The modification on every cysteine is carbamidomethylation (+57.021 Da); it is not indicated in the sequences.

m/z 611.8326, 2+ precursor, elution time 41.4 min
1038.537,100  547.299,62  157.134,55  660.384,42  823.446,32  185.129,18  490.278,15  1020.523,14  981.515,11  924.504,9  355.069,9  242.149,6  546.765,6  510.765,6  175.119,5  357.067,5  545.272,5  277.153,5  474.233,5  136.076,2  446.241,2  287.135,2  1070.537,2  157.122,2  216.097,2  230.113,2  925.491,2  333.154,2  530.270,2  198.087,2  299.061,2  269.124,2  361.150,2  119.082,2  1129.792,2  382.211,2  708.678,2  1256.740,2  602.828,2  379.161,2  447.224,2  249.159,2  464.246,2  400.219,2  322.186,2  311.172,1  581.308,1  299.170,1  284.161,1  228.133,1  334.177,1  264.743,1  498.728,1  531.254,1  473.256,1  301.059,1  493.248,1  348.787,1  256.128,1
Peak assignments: y1 +R = 175.119 | y2 +F = 322.186 | y4 +PA = 490.278 | y5 +G = 547.299 | y6 +L = 660.384 | y7 +Y = 823.446 | y9 +GT = 981.515 | y10 +G = 1038.537 | b2 +AI = 185.129 | b3 +G = 242.149 | b4 +G = 299.170 | b5 +T = 400.219 | y4-NH3 = 473.256 | y5-NH3 = 530.270 | y10-H2O = 1020.523 | y10-H2O²⁺ = 510.765 | b5-H2O = 382.211 | b6-H2O = 545.272 | a2 = 157.134 | precursor-H2O²⁺ = 602.828 | internal GGT-H2O = 198.087 | internal GGT = 216.097 | internal IGG = 228.133 | internal YL-CO = 249.159 | internal YL = 277.153 | internal YLG = 334.177 | internal GGTY = 379.161 | immonium Y = 136.076
Assignment: AIGGTYLGPAFR
Assignment confidence: 0.99
Runners-up: none
Formula: C57H87N15O15
Calculated mass: 1221.6506 Da
Precursor mass error: +0.0 ppm
Matched intensity: 84%
Bonds covered: 9 of 11
Species: Homo sapiens
Observed mass: 1221.651 Da

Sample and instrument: Sample organism: Homo sapiens. Frag. method: HCD.